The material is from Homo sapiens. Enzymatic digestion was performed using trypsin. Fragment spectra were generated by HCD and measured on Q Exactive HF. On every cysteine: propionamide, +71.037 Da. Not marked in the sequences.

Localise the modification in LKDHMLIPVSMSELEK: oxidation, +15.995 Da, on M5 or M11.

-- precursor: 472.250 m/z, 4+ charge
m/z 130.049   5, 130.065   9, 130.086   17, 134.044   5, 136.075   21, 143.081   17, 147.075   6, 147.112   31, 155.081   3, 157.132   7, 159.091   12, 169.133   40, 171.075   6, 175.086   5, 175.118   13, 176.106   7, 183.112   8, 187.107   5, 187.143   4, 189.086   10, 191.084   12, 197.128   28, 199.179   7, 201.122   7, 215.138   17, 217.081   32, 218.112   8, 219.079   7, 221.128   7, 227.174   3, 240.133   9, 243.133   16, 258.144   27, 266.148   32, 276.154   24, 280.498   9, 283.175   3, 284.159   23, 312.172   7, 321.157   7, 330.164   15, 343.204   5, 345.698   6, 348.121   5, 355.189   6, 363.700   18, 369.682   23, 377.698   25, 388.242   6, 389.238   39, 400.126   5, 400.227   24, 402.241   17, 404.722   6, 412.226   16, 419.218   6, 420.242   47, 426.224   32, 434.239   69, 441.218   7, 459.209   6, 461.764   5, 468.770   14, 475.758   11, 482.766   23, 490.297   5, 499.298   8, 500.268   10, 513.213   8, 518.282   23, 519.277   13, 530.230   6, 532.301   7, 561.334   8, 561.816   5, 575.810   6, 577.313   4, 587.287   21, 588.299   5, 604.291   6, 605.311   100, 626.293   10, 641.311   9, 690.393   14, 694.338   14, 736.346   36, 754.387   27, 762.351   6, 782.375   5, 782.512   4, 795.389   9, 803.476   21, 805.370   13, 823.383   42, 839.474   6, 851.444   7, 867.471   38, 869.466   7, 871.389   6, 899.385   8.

The location is M5: LKDHM[Oxidation]LIPVSMSELEK. Checked against b7(2+) at 434.239, y7 at 823.383 and b7 at 867.471: M5 fits, no fit for M11.

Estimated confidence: 0.99
Peak assignments:
130.086,y1-NH3
147.112,y1
258.144,y2-H2O
266.148,internal PVS-H2O
276.154,y2
284.159,internal PVS
321.157,b5(2+)
330.164,internal SEL
348.121,internal MSE
377.698,b6(2+)
389.238,y3
400.126,internal DHM[Oxidation]
434.239,b7(2+)
459.209,internal SELE
482.766,b8(2+)
500.268,y4-H2O
513.213,internal DHM[Oxidation]L
518.282,y4
532.301,b9(2+)
575.810,b10(2+)
605.311,y5
641.311,b5
690.393,b6-CH4SO
736.346,y6
754.387,b6
803.476,b7-CH4SO
805.370,y7-H2O
823.383,y7
839.474,a7
867.471,b7